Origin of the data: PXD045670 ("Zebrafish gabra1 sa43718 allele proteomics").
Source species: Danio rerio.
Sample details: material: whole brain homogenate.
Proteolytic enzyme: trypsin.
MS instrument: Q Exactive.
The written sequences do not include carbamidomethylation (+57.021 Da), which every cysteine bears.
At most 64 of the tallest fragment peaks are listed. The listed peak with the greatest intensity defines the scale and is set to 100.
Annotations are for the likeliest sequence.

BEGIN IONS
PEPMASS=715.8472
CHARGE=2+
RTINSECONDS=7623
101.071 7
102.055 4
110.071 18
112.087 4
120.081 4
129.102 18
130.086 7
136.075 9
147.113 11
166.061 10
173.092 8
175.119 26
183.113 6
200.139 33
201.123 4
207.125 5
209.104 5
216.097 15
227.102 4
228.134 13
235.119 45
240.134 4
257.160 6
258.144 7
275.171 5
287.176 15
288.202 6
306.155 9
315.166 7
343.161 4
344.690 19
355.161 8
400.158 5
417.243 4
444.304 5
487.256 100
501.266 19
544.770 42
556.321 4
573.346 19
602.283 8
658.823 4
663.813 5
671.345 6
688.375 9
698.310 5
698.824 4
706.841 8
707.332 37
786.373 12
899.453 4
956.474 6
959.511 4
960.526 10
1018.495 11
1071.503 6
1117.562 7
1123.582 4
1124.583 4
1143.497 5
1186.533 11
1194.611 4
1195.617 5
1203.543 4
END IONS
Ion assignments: imm E = 102.06 | imm R-NH3 = 112.09 | y1 = 175.12 | a2 = 200.14 | b2 = 228.13 | y2 = 288.20 | a3 = 315.17 | b3 = 343.16 | y3 = 444.30 | y8(2+) = 487.26 | y9(2+) = 544.77 | y4-NH3 = 556.32 | y4 = 573.35 | y10(2+) = 602.28 | y11(2+) = 658.82 | y5-NH3 = 671.35 | y5 = 688.38 | precursor-H2O(2+) = 706.84 | precursor-NH3(2+) = 707.33 | y6-NH3 = 786.37 | y7-NH3 = 899.45 | y8-NH3 = 956.47 | y9-NH3 = 1071.50 | b10 = 1143.50 | y10-NH3 = 1186.53
Suggested sequence: NLDDGLDDERLR (60%); alternatively NLDDGIDDERLR (40%)
Observed mass: 1429.680 Da